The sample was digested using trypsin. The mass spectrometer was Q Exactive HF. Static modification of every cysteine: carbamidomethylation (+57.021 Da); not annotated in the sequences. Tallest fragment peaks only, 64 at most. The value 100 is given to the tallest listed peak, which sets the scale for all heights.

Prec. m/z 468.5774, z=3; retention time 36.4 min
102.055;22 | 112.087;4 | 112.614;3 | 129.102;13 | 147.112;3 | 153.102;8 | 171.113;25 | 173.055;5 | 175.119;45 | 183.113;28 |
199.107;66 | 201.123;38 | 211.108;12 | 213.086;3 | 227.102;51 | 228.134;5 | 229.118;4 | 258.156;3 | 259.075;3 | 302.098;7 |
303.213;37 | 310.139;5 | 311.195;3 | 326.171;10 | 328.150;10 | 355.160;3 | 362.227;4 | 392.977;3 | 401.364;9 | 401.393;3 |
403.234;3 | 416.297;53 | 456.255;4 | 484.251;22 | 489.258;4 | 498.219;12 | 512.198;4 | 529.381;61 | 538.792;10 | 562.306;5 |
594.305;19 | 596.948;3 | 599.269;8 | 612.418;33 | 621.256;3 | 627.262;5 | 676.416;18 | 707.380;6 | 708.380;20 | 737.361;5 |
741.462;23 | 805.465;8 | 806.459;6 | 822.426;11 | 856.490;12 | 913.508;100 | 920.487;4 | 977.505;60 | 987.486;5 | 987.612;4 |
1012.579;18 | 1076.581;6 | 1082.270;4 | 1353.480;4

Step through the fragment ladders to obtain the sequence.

Precursor at m/z 468.5774 and 3+, hence neutral mass 1402.710 Da.

y ions: C-terminus first, starting mass water plus a proton (19.018):
y1 175.119: +156.101 = R
y2 303.213: +128.094 = K
y3 416.297: +113.084 = L/I
y4 529.381: +113.084 = L/I
y5 676.416: +147.035 = M(+15.99)
y6 805.465: +129.049 = E
y7 920.487: +115.022 = D
y8 977.505: +57.018 = G
y9 1076.581: +99.076 = V
The last y ion falls 327.14 short of MH+, which corresponds to a gap of unknown composition

b series, N-terminal end first, starting from the mass of a proton (1.007):
b2 199.107: +198.100 = a gap that fits P + T (order open)
b3 328.150: +129.043 = E
b? 599.269: +271.119 = a gap that fits D + R (order open)

Partial sequence: [198.100]EVGDEM[Oxidation]LLKR. L stands for leucine or isoleucine, which have the same mass.

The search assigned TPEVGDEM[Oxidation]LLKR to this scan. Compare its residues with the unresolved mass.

- TP: calculated 198.100, observed 198.100
The peptide's calculated mass is 1402.713 Da.

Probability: 99%
Peaks accounted for:
102.055	Imm-E
112.087	Imm-R-NH3
171.113	a2
173.055	internal-GD
175.119	y1
199.107	b2
201.123	internal-EV-CO
211.108	internal-EV-H2O
227.102	internal-PE
229.118	internal-EV
302.098	internal-GDE
303.213	y2
310.139	b3-H2O
326.171	internal-PEV
328.150	b3
403.234	y6(2+)
416.297	y3
489.258	y8(2+)
498.219	internal-PEVGD
529.381	y4
538.792	y9(2+)
594.305	y10-H2O(2+)
599.269	b6
612.418	y5-CH4SO
627.262	internal-PEVGDE
676.416	y5
741.462	y6-CH4SO
805.465	y6
856.490	y7-CH4SO
913.508	y8-CH4SO
920.487	y7
977.505	y8
1012.579	y9-CH4SO
1076.581	y9